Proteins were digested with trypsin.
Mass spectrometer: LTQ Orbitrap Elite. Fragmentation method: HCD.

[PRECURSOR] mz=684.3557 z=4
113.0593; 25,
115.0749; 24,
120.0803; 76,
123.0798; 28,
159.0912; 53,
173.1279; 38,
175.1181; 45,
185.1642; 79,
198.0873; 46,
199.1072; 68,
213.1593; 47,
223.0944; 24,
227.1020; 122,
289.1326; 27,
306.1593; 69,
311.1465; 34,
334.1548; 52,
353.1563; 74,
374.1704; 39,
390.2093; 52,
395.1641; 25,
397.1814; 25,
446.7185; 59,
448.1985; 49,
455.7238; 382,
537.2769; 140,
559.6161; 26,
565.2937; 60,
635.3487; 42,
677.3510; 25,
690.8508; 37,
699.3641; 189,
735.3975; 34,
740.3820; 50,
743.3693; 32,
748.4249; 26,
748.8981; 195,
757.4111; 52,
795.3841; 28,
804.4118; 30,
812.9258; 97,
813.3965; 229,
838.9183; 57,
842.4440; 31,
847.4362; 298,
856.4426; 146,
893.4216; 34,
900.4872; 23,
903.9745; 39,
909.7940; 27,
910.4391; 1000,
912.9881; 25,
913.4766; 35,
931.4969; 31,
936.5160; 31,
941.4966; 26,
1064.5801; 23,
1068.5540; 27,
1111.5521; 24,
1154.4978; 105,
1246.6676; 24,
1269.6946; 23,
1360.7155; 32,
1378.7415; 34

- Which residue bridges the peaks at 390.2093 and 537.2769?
  Measured gap 147.0676 versus residue mass 147.0684: a match to phenylalanine (F).

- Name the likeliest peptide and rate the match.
  WFNLEKIHSIEVQSLPEFFTNR
Assignment confidence: near certain

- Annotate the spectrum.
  [(120.08, "imm. F"), (159.09, "imm. W"), (175.12, "y_1"), (199.11, "PE-CO internal"), (227.10, "PE internal"), (306.16, "a_2"), (334.15, "b_2"), (374.17, "PEF internal"), (390.21, "y_3"), (446.72, "y_7-H2O++"), (448.20, "b_3"), (455.72, "y_7++"), (537.28, "y_4"), (690.85, "b_11-NH3++"), (699.36, "b_11++"), (740.38, "b_12-NH3++"), (748.90, "b_12++"), (795.38, "y_6-H2O"), (804.41, "b_13-NH3++"), (812.93, "b_13++"), (847.44, "b_14-H2O++"), (856.44, "b_14++"), (893.42, "y_7-NH3"), (903.97, "b_15-H2O++"), (910.44, "y_7"), (912.99, "b_15++"), (931.50, "b_7"), (1068.55, "b_8")]

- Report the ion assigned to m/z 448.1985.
  The ion observed at m/z 448.1985 is b_3. It represents the first 3 residues (WFN), charge 1+.

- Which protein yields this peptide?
  SWI/SNF complex subunit SWI3 (SWI3, P32591), residues 313 to 334.